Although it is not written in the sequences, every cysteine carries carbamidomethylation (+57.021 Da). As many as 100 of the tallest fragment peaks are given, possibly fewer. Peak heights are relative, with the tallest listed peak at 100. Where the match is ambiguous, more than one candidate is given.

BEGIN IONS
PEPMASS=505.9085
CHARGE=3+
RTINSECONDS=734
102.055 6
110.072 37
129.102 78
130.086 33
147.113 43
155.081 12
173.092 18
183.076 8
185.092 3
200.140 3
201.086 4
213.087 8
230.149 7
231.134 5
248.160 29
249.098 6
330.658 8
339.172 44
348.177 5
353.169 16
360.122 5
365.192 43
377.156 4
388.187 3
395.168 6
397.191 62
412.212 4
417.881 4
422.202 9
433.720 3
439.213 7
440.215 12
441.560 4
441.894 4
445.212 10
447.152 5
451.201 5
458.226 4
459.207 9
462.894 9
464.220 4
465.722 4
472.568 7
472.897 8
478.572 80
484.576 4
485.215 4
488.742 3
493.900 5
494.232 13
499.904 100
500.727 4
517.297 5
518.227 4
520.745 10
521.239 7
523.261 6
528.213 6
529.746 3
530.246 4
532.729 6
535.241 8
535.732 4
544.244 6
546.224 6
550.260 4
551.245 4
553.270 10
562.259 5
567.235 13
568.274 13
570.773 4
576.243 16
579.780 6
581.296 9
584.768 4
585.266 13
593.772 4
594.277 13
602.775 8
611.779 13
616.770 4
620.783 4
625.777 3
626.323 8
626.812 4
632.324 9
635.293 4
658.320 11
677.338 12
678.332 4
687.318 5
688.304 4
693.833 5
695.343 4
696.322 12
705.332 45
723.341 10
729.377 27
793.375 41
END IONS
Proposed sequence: EAKEQHPDM[+15.9949]SVTK
Reliability: 99%
Modified residues: oxidation on M9
Chemical formula: C62H102N18O24S
Backbone bonds with an ion: 10 of 12
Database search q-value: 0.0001
Order taken from the database: M9-V11
Ion assignments:
| m/z | ion |
|---|---|
| 147.113 | y_1 |
| 248.160 | y_2 |
| 581.296 | y_5 |
| 696.322 | y_6 |
| 793.375 | y_7 |
| 397.191 | y_7++ |
| 465.722 | y_8++ |
| 529.746 | y_9++ |
| 594.277 | y_10++ |
| 658.320 | y_11++ |
| 439.213 | y_11+++ |
| 693.833 | y_12++ |
| 462.894 | y_12+++ |
| 201.086 | b_2 |
| 458.226 | b_4 |
| 723.341 | b_6 |
| 129.102 | y_1-H2O |
| 130.086 | y_1-NH3 |
| 230.149 | y_2-H2O |
| 231.134 | y_2-NH3 |
| 517.297 | y_5-CH4SO |
| 632.324 | y_6-CH4SO |
| 729.377 | y_7-CH4SO |
| 365.192 | y_7-CH4SO++ |
| 388.187 | y_7-H2O++ |
| 433.720 | y_8-CH4SO++ |
| 520.745 | y_9-H2O++ |
| 521.239 | y_9-NH3++ |
| 585.266 | y_10-H2O++ |
| 626.323 | y_11-CH4SO++ |
| 183.076 | b_2-H2O |
| 440.215 | b_4-H2O |
| 568.274 | b_5-H2O |
| 705.332 | b_6-H2O |
| 353.169 | b_6-H2O++ |
| 459.207 | b_8-H2O++ |
| 532.729 | b_9-H2O++ |
| 576.243 | b_10-H2O++ |
| 625.777 | b_11-H2O++ |
| 102.055 | a_1 |
| 173.092 | a_2 |
| 695.343 | a_6 |
| 484.576 | p-CH4SO+++ |
| 499.904 | p-H2O+++ |
| 185.092 | PD-CO internal |
| 200.140 | AK internal |
| 213.087 | PD internal |
| 360.122 | PDM[+15.9949] internal |
| 377.156 | EQH-H2O internal |
| 395.168 | EQH internal |
| 447.152 | PDM[+15.9949]S internal |
| 523.261 | KEQH internal |
| 546.224 | PDM[+15.9949]SV internal |
| 110.072 | H immonium |
| 530.246 | y_9++ M+1 |

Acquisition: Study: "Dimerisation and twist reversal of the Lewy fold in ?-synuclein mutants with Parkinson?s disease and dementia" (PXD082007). The sample originates from Homo sapiens. Sample details: material: brain; extract: sarkosyl-insoluble fraction; method: label-free LC-MS/MS, Q Exactive Plus. Cleavage enzyme: trypsin. Fragmentation mode: HCD.